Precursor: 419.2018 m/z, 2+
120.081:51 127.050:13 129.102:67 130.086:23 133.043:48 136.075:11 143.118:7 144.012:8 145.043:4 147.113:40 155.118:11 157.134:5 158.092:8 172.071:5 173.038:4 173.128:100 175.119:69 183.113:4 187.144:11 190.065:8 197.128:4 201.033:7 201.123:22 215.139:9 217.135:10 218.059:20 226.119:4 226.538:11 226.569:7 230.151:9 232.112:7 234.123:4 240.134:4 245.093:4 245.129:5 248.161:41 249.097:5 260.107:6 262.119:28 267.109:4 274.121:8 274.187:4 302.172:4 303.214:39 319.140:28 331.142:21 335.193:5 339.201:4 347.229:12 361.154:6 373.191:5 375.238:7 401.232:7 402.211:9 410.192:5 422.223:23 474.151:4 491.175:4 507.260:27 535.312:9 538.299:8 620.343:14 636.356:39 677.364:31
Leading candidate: C[+57.0215]GLC[+57.0215]VTK (0.99)
Mods: carbamidomethylation on C1 and carbamidomethylation on C4
Monoisotopic mass: 836.3884 Da
Precursor error: +0.7 ppm
Intensity explained: 38%
Bond coverage: 6 of 6
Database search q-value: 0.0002
Protein: NADH:ubiquinone oxidoreductase, NADH-binding (51 kD) subunit (Ferpe_0861, H9UBT2)
Location: 618-624
Protein's organism: Fervidobacterium pennivorans
Order taken from the database: none
Identified fragments:
120.081 51 none
127.050 13 none
129.102 67 y1-H2O
130.086 23 y1-NH3
133.043 48 a1
136.075 11 none
143.118 7 none
144.012 8 none
145.043 4 none
147.113 40 y1
155.118 11 none
157.134 5 none
158.092 8 none
172.071 5 none
173.038 4 none
173.128 100 none
175.119 69 none
183.113 4 none
187.144 11 none
190.065 8 a2
197.128 4 none
201.033 7 none
201.123 22 none
215.139 9 none
217.135 10 none
218.059 20 b2
226.119 4 none
226.538 11 none
226.569 7 none
230.151 9 y2-H2O
232.112 7 none
234.123 4 none
240.134 4 none
245.093 4 none
245.129 5 y4-H2O^2
248.161 41 y2
249.097 5 none
260.107 6 none
262.119 28 none
267.109 4 none
274.121 8 none
274.187 4 none
302.172 4 none
303.214 39 none
319.140 28 none
331.142 21 b3
335.193 5 none
339.201 4 none
347.229 12 y3
361.154 6 C[+57.0215]VT internal
373.191 5 LC[+57.0215]V internal
375.238 7 none
401.232 7 none
402.211 9 none
410.192 5 precursor-H2O^2
422.223 23 none
474.151 4 none
491.175 4 b4
507.260 27 y4
535.312 9 none
538.299 8 none
620.343 14 y5
636.356 39 none
677.364 31 y6

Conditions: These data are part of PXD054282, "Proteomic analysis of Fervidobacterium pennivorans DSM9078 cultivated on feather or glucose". organism=Fervidobacterium pennivorans DSM 9078. The sample: strain: DSM 9078; genome: CP003260. Protein digestion was performed with trypsin. The experiment used Orbitrap Exploris 480 as its mass spectrometer.